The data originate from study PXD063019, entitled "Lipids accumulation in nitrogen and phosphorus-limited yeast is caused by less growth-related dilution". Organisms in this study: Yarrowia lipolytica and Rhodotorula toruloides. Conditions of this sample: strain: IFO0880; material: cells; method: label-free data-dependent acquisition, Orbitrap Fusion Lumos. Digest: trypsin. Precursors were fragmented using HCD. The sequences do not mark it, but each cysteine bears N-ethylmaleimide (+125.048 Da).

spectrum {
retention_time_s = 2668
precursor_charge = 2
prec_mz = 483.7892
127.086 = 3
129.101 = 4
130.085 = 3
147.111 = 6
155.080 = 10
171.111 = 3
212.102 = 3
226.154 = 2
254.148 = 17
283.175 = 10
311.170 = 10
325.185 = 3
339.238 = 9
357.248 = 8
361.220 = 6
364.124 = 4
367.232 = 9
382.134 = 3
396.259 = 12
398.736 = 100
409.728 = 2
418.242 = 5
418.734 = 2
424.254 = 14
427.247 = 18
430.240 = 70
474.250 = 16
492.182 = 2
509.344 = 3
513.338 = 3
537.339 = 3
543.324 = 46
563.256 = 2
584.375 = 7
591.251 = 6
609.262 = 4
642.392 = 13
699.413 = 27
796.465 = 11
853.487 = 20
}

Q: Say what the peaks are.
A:
y4: 430.240
y5 +I: 543.324
y6 +V: 642.392
y7 +G: 699.413
y8 +P: 796.465
y8^2+: 398.736
y9 +G: 853.487
y9^2+: 427.247
b2 +IG: 171.111
b4 +PG: 325.185
b5 +V: 424.254
b6 +I: 537.339
y9-H2O^2+: 418.242
y9-NH3^2+: 418.734
a5: 396.259
a6: 509.344
int GP-CO: 127.086
int GP: 155.080
int GPG: 212.102
int PGV: 254.148
int GPGV: 311.170
int PGVI: 367.232

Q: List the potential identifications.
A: IGPGVIPTGR
Confidence: 0.99
Could also be: none close